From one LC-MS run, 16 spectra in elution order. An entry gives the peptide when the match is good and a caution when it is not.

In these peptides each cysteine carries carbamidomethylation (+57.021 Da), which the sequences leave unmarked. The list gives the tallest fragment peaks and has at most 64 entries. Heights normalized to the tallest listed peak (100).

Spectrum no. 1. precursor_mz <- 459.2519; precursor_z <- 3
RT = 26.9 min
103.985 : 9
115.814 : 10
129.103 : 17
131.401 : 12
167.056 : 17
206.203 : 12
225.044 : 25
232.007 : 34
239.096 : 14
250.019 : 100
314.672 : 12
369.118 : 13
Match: KKTDVTSPPTSSK
Reliability: 25%
Not ruled out: another sequence or form [75%]
Peak identities: b2^2 (129.103)

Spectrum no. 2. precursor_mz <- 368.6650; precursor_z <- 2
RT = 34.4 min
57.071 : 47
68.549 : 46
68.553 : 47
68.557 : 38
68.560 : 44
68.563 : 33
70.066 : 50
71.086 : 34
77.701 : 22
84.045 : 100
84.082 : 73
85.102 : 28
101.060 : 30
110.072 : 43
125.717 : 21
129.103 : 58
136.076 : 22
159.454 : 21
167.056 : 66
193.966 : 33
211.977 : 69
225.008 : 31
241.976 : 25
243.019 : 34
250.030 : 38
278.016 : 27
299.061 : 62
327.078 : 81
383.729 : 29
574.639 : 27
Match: unassigned

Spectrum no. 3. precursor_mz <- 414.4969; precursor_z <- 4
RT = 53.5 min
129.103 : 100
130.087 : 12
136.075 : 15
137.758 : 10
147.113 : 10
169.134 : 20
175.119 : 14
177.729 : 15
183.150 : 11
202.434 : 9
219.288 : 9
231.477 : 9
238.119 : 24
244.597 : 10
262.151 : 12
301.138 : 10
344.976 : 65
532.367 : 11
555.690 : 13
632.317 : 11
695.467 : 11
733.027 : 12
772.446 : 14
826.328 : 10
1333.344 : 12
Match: unassigned

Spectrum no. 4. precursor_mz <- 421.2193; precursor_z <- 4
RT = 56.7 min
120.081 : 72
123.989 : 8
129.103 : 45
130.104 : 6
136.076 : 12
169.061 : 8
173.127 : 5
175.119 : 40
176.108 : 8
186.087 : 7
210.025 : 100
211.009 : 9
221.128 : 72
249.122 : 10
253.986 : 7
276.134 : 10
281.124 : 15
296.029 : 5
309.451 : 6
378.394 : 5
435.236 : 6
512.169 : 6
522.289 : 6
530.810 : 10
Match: no reliable match

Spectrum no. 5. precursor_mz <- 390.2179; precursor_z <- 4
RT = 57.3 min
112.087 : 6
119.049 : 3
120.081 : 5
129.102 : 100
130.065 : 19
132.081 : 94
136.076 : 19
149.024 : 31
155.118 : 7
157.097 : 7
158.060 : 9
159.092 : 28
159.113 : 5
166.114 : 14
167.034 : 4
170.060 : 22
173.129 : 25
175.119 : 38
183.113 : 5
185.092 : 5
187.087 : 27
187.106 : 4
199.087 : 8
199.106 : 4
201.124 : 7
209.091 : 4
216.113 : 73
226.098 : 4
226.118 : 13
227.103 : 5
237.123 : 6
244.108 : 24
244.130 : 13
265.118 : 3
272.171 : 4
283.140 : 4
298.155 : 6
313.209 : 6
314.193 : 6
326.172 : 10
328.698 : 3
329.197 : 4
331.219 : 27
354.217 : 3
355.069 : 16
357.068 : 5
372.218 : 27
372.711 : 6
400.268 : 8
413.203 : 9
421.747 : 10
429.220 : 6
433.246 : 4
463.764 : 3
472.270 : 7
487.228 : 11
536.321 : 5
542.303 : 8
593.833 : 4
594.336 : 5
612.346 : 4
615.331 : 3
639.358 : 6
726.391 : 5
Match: unassigned

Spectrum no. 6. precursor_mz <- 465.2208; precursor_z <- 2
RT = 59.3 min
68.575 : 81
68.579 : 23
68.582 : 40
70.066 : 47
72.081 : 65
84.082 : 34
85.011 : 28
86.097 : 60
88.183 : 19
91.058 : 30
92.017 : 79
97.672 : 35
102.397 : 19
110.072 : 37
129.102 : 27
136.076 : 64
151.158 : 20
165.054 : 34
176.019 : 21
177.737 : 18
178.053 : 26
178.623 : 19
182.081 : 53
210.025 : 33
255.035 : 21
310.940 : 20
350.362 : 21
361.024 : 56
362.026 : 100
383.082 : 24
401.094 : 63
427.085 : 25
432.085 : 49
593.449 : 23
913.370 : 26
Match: unknown

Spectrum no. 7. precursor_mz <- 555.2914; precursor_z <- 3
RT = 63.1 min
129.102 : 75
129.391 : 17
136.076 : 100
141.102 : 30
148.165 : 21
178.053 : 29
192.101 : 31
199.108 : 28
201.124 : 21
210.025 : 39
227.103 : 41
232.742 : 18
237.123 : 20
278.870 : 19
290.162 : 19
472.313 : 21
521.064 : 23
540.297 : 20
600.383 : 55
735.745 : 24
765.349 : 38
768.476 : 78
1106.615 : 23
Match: HQEELGAMPAPSRLK
Reliability: 60%
Not ruled out: another sequence or form [40%]
Peak identities: y1-H2O (129.102) | y5 (600.383) | b7 (765.349) | y7 (768.476)

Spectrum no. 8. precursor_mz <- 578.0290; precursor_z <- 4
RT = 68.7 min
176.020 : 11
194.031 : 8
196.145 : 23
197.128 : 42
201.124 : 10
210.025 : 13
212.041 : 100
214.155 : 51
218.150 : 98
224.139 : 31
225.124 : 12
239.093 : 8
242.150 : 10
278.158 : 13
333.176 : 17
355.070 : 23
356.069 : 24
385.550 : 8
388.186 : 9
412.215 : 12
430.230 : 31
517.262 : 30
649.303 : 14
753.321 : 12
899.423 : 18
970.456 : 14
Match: none found

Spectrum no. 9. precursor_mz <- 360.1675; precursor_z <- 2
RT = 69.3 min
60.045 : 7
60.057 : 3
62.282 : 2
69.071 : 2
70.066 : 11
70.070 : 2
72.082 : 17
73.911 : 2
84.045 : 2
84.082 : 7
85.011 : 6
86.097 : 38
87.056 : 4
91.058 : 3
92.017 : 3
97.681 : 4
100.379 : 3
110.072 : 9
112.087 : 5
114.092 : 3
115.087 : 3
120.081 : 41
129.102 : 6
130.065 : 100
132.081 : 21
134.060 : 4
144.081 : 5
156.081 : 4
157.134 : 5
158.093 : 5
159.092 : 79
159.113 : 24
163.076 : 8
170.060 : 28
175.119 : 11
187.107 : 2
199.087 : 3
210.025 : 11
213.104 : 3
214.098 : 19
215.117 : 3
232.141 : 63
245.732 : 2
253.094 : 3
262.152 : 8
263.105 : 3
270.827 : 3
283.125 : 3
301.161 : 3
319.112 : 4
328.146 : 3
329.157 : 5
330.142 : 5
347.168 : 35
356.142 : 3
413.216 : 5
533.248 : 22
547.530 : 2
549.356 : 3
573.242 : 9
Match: unidentified

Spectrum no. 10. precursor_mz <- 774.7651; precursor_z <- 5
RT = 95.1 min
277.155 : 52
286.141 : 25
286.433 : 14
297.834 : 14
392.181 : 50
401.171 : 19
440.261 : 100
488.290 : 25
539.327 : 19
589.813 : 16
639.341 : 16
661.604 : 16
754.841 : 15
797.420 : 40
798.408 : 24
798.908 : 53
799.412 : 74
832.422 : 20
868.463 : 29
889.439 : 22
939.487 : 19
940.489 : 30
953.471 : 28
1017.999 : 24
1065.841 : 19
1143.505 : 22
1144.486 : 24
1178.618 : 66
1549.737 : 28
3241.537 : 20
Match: no peptide assigned

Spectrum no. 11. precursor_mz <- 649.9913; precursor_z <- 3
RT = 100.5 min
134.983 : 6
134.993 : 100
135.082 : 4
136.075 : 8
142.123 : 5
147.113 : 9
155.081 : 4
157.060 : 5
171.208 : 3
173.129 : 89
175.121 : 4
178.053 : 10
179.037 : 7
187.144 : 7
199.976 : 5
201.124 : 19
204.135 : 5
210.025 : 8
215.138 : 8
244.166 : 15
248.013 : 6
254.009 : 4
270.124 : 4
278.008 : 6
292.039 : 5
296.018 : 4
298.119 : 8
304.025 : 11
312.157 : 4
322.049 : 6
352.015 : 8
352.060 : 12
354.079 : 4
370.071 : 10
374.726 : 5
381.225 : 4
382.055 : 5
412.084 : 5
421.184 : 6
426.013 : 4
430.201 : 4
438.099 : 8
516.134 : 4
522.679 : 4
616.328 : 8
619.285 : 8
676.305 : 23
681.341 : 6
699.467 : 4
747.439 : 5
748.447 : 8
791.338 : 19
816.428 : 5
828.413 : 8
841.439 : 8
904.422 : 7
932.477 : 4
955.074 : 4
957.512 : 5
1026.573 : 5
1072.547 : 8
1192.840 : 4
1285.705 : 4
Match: unassigned

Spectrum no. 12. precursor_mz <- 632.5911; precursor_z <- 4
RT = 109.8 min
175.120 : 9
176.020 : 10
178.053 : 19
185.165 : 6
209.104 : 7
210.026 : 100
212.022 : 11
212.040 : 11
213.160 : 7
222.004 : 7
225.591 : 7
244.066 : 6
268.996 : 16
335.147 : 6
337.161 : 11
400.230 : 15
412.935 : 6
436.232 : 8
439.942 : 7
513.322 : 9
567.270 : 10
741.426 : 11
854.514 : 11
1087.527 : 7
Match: no peptide assigned

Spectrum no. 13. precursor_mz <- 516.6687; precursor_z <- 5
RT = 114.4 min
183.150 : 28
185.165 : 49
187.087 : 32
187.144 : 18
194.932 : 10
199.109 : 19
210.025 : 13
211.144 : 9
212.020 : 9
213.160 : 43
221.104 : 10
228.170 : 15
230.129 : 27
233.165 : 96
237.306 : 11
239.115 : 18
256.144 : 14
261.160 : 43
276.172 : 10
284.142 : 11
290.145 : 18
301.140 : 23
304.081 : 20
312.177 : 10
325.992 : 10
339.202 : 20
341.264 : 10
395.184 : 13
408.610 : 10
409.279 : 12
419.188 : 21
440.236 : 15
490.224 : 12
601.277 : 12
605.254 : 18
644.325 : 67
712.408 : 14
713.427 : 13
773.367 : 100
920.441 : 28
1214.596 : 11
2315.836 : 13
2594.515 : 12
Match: AWHTLTFKPWQLHTVKDAEDR
Reliability: 90%
Calculated monoisotopic mass: 2578.3081 Da
Peak identities: a2 (230.129) | y2 (290.145) | b3 (395.184) | y3 (419.188) | y4 (490.224) | y5 (605.254)

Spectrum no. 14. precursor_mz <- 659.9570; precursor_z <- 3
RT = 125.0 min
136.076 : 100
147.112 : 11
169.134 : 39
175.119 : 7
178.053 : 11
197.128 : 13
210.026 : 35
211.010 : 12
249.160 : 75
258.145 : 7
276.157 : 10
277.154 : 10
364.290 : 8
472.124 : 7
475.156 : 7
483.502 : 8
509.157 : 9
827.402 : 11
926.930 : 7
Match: none found

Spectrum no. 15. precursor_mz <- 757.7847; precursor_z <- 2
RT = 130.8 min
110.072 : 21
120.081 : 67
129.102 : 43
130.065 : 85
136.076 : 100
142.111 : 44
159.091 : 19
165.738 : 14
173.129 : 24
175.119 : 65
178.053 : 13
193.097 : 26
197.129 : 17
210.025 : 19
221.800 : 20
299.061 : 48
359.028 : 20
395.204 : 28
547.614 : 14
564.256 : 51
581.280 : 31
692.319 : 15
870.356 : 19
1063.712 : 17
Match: unknown

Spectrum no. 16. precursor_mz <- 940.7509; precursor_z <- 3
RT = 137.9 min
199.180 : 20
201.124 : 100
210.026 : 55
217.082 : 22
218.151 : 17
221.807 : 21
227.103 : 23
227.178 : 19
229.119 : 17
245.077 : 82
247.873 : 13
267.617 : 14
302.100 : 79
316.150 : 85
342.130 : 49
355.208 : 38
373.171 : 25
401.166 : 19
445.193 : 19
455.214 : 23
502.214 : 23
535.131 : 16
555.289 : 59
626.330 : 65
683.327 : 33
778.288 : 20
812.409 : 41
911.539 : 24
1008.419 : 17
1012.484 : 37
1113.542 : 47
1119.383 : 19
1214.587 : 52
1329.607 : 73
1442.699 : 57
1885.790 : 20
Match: not identified

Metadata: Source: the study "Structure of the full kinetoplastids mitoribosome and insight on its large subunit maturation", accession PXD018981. The study's record names Leishmania tarentolae and Trypanosoma cruzi cruzi. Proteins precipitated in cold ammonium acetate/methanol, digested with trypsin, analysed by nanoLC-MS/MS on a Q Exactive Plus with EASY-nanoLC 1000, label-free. Peptides were generated by digestion with trypsin.